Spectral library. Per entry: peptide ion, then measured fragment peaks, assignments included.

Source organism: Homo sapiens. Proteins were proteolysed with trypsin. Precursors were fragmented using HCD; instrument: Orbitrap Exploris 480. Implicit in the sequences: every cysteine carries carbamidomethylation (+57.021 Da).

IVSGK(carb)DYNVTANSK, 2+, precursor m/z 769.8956
120.081, 4.5%
127.087, 8.9%
129.103, 7.6% [y1-H2O]
147.113, 4.9% [y1]
185.144, 3.1%
185.166, 100.0% [a2]
187.108, 4.7% [internal-VS]
213.161, 55.3% [b2]
227.679, 4.2%
234.146, 15.0% [y2]
271.141, 4.9%
299.139, 6.2%
300.193, 13.3% [b3]
316.163, 9.5% [internal-SGK(carb)]
331.163, 4.5% [y3-NH3]
348.188, 18.9% [y3]
374.243, 5.6%
414.166, 10.9%
419.226, 19.8% [y4]
431.193, 4.7% [internal-SGK(carb)D]
511.290, 3.4% [b5-NH3]
520.274, 50.1% [y5]
564.228, 3.3%
591.798, 4.7% [y10++]
598.801, 4.4%
619.345, 19.0% [y6]
620.334, 4.5%
633.814, 3.9%
642.316, 25.9%
646.294, 7.2%
655.314, 7.9% [y12-NH3++]
663.820, 9.0% [y12++]
691.268, 3.9%
691.854, 7.2%
713.358, 3.8% [y13++]
733.387, 32.7% [y7]
739.390, 8.1%
748.394, 46.4%
752.383, 5.3%
760.903, 4.3%
773.317, 5.0%
790.348, 8.3%
807.368, 6.5%
840.390, 4.1%
879.427, 3.2% [y8-NH3]
896.452, 34.7% [y8]
918.459, 3.6%
976.517, 4.6%
994.454, 5.3% [y9-NH3]
1002.490, 4.1% [b9-NH3]
1011.479, 66.0% [y9]
1019.516, 4.5% [b9]
1139.574, 3.9%
1165.555, 4.3% [y10-NH3]
1182.574, 6.2% [y10]
1196.600, 7.7%
1222.578, 11.5% [y11-NH3]
1230.438, 6.2%
1239.604, 15.0% [y11]
1266.608, 4.9%
1283.626, 37.8%
1292.571, 3.9%
1309.607, 46.0% [y12-NH3]
1326.636, 51.3% [y12]
Match confidence: very likely, 90%